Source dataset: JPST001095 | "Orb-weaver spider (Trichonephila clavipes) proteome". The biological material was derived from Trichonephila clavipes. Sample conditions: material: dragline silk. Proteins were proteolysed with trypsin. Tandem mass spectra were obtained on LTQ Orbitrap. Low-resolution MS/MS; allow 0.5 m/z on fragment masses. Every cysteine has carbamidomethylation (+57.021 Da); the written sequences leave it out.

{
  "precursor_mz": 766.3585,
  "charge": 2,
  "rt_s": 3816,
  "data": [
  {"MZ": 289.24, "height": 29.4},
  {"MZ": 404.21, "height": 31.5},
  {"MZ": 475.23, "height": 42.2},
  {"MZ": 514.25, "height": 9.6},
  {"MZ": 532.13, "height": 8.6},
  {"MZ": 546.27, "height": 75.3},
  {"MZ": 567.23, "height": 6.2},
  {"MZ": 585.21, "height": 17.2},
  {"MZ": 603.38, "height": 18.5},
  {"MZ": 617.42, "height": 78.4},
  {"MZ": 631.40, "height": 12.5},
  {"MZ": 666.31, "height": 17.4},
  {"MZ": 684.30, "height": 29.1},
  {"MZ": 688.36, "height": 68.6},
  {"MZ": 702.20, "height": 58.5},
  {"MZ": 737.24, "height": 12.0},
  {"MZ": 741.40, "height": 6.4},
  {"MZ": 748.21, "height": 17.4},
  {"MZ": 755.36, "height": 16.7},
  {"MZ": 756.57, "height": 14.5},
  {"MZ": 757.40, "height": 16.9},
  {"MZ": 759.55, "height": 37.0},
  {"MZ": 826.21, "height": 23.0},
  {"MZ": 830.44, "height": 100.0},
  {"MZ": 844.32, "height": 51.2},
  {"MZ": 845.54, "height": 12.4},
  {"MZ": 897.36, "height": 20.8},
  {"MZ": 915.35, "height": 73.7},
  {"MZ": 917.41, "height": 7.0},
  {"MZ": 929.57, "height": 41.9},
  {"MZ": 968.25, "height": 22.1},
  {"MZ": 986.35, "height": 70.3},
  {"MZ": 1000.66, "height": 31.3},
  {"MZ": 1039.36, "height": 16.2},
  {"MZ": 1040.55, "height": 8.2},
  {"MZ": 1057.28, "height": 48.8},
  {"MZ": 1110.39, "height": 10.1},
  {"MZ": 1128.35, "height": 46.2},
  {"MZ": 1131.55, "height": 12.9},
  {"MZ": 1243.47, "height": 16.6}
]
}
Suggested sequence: GGDSGSAAVAAAAAADGGR
Est. probability: 99%
Lower-ranked matches: none close
Calculated mass: 1530.7023 Da; Precursor error: +0.1 ppm; Intensity explained: 89%; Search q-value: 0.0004; From protein: Major ampullate spidroin 3B variant 3 (MaSp3B3, A0A8X6WIM3); Taxon: Trichonephila clavipes; Precursor neutral mass: 1530.702 Da
What each peak is: 830.44: y10 | 617.42: y7 | 546.27: y6 | 915.35: b12 | 986.35: b13 | 688.36: y8 | 702.20: b9 | 844.32: b11 | 1057.28: b14 | 1128.35: b15 | 475.23: y5 | 929.57: y11 | 759.55: y9 | 404.21: y4 | 1000.66: y12 | 289.24: y3 | 684.30: b9-H2O | 826.21: b11-H2O | 897.36: b12-H2O | 603.38: b8 | 585.21: b8-H2O | 757.40: p-H2O++ | 755.36: b10-H2O | 1243.47: b16 | 1039.36: b14-H2O | 1110.39: b15-H2O | 514.25: b7-H2O | 532.13: b7 | 1040.55: b14-H2O 13C | 741.40: y9-H2O